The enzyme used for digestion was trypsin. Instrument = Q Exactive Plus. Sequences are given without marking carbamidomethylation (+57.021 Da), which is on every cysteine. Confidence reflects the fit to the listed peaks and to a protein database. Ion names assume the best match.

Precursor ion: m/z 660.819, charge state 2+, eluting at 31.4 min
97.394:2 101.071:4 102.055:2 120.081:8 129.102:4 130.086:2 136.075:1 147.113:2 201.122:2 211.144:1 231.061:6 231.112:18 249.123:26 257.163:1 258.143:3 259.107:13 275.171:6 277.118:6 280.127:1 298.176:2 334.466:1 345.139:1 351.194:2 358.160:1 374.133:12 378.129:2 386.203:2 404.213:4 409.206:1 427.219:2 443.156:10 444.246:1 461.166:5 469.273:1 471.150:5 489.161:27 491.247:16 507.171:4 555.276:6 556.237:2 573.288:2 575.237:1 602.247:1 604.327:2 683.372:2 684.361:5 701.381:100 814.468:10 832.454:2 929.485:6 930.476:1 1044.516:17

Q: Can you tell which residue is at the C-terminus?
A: Residue: lysine (K).

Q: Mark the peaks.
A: immonium Q 101.071, a1 102.055, immonium F 120.081, y1-H2O 129.102, y1-NH3 130.086, y1 147.113, internal LS 201.122, internal LP 211.144, internal DD 231.061, a2 249.123, y2-H2O 257.163, y2-NH3 258.143, b2-H2O 259.107, y2 275.171, b2 277.118, internal PLS 298.176, internal SEQ 345.139, y6 2+ 351.194, b3-H2O 374.133, internal FDD 378.129, y3-H2O 386.203, y3 404.213, internal PLSE 427.219, b4-H2O 489.161, y4 491.247, b4 507.171, internal PLSEQ 555.276, b5-H2O 602.247, y5 604.327, y6-H2O 683.372, y6-NH3 684.361, y6 701.381, y7 814.468, y8 929.485, y9 1044.516

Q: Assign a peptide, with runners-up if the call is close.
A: EFDDLPLSEQK 0.99

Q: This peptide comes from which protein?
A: Calcium-transporting ATPase (NEZAVI_LOCUS13226, A0A9P0HLK2), residues 660 to 670.

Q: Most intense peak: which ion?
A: The annotation at m/z 701.381 is y6, which stands for the last 6 residues (PLSEQK), charge 1+.